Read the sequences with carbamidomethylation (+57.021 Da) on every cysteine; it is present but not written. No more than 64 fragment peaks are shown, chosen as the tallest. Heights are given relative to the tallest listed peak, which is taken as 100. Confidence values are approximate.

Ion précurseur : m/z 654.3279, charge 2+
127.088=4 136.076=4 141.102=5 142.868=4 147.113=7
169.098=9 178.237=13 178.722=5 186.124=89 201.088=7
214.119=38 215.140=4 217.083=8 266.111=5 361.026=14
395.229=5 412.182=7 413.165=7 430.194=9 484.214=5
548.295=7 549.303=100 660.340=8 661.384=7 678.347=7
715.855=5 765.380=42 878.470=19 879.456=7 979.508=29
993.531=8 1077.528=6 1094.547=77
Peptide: NVDTISEPGFTK [99%]
Mods: none | Monoisotopic mass: 1306.6405 Da | Intensity explained: 80% | Backbone bonds with an ion: 8 of 11 | Residues the ladder does not order: N1-V2, P8-G9, F10-T11
Peak labels: 147.113 y_1; 186.124 a_2; 214.119 b_2; 215.140 internal-TI; 217.083 internal-DT; 395.229 y_3; 412.182 b_4-18; 413.165 b_4-17; 430.194 b_4; 549.303 y_5; 660.340 y_6-18; 678.347 y_6; 765.380 y_7; 878.470 y_8; 979.508 y_9; 1094.547 y_10

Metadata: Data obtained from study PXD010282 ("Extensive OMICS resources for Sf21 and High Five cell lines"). Species listed for the study: Spodoptera frugiperda and Trichoplusia ni. Sample details: strain: High Five; material: cells; extract: tryptic peptides, high pH reversed-phase prefractionated; method: MaxQuant Andromeda peak list, HCD FTMS. The protease used was trypsin. The peak lists were processed by MaxQuant, which moves fragments of known charge to their 1+ m/z.